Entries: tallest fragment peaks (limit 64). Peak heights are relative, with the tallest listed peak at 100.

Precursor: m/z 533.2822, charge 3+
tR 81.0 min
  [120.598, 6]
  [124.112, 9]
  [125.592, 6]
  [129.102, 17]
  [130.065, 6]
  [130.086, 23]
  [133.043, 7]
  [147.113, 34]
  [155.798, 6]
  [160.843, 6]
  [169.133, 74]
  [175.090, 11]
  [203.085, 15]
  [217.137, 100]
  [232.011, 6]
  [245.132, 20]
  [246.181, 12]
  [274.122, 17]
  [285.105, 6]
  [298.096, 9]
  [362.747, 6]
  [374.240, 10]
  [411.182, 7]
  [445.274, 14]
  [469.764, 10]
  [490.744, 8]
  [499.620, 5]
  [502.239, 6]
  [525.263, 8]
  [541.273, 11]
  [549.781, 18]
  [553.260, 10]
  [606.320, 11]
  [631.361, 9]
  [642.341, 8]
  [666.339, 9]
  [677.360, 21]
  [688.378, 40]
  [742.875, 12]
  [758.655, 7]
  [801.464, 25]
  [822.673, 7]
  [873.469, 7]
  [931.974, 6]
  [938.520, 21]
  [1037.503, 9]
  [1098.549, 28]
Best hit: IMAAIC(+57.02)HLGWAGAVK
ID confidence: 0.99
Formula: C72H116N20O17S2
Intensity explained: 69%
Bond coverage: 12 of 14
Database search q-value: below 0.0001
Protein: Unconventional myosin-XVIIIa isoform X1 (LOC113493528, A0A7E5VGE2)
Position in protein: 826-840
Neutral mass: 1596.825 Da
Identified fragments:
  [120.598, 6] "unknown"
  [124.112, 9] "unknown"
  [125.592, 6] "unknown"
  [129.102, 17] "y1-H2O"
  [130.065, 6] "unknown"
  [130.086, 23] "y1-NH3"
  [133.043, 7] "imm(C(cam))"
  [147.113, 34] "y1"
  [155.798, 6] "unknown"
  [160.843, 6] "unknown"
  [169.133, 74] "unknown"
  [175.090, 11] "internal MA-CO"
  [203.085, 15] "internal MA"
  [217.137, 100] "a2"
  [232.011, 6] "unknown"
  [245.132, 20] "b2"
  [246.181, 12] "y2"
  [274.122, 17] "internal IC(+57.02)"
  [285.105, 6] "unknown"
  [298.096, 9] "internal C(+57.02)H"
  [362.747, 6] "unknown"
  [374.240, 10] "y4"
  [411.182, 7] "internal IC(+57.02)H"
  [445.274, 14] "y5"
  [469.764, 10] "y9^2"
  [490.744, 8] "unknown"
  [499.620, 5] "unknown"
  [502.239, 6] "unknown"
  [525.263, 8] "unknown"
  [541.273, 11] "y10-NH3^2"
  [549.781, 18] "y10^2"
  [553.260, 10] "unknown"
  [606.320, 11] "y11^2"
  [631.361, 9] "y6"
  [642.341, 8] "unknown"
  [666.339, 9] "unknown"
  [677.360, 21] "y13^2"
  [688.378, 40] "y7"
  [742.875, 12] "y14^2"
  [758.655, 7] "unknown"
  [801.464, 25] "y8"
  [822.673, 7] "unknown"
  [873.469, 7] "unknown"
  [931.974, 6] "unknown"
  [938.520, 21] "y9"
  [1037.503, 9] "unknown"
  [1098.549, 28] "y10"

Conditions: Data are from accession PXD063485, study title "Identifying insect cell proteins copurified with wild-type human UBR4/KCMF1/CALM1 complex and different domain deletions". Organism(s): Trichoplusia ni. Conditions of this sample: strain: High Five cells; material: purified recombinant human UBR4/KCMF1/CALM1 complex with copurified insect proteins; extract: HisTrap affinity and size-exclusion purification. Proteins were digested with trypsin. Instrument: Orbitrap Exploris 480, HCD.